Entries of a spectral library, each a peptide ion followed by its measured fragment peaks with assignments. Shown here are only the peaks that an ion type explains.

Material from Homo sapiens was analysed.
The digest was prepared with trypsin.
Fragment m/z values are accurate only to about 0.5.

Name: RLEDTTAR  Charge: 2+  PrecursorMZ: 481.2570
158.2 | 3.9% "y1-17"
175.1 | 7.9% "y1"
399.4 | 11.8% "b3"
448.3 | 100.0% "y4"
449.2 | 29.7% "y4+i"
472.1 | 32.1% "parent-18^2"
514.3 | 97.9% "b4"
515.4 | 34.4% "b4+i"
563.4 | 11.1% "y5"
564.4 | 5.4% "y5+i"
615.3 | 5.2% "b5"
616.3 | 2.5% "b5+i"
692.4 | 6.4% "y6"
698.4 | 4.3% "b6-18"
716.4 | 13.5% "b6"
717.4 | 5.3% "b6+i"
759.5 | 7.1% "a7"
787.5 | 21.0% "b7"
805.4 | 17.2% "y7"
806.4 | 5.8% "y7+i"
Estimated confidence: 0.99

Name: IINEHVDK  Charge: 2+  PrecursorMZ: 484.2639
199.1 | 16.4% "a2"
262.0 | 3.0% "y2"
361.4 | 3.1% "y3"
371.3 | 8.4% "y6^2"
428.2 | 13.8% "y7^2"
475.1 | 10.9% "parent-18^2"
498.3 | 5.0% "y4"
609.4 | 2.5% "y5-18"
706.6 | 3.6% "b6"
707.6 | 1.2% "b6+i"
741.4 | 100.0% "y6"
742.4 | 29.5% "y6+i"
821.5 | 3.6% "b7"
822.6 | 1.7% "b7+i"
854.6 | 7.7% "y7"
855.6 | 2.1% "y7+i"
Estimated confidence: 0.99

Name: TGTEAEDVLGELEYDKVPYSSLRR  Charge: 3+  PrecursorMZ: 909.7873
439.9 | 20.0% "y7^2"
442.2 | 4.7% "b5-18"
489.7 | 13.1% "y8^2"
553.6 | 44.8% "y9^2"
571.4 | 7.3% "b6-18"
704.4 | 3.9% "b7"
757.3 | 12.4% "y12^2"
813.5 | 16.4% "y13^2"
823.7 | 17.2% "y21^3"
857.3 | 37.9% "y22^3"
878.4 | 30.9% "y7"
897.7 | 25.6% "y15-18^2"
898.4 | 37.4% "b9-18"
963.3 | 100.0% "y16^2"
1012.9 | 71.7% "y17^2"
1070.3 | 54.4% "y18^2"
1125.9 | 27.2% "y19-18^2 or y19-17^2"
1170.2 | 34.2% "y20^2"
1622.9 | 4.6% "b15"
1732.9 | 2.9% "b16-18"
1849.9 | 5.0% "b17"
1850.8 | 3.9% "b17+i"
Estimated confidence: 0.99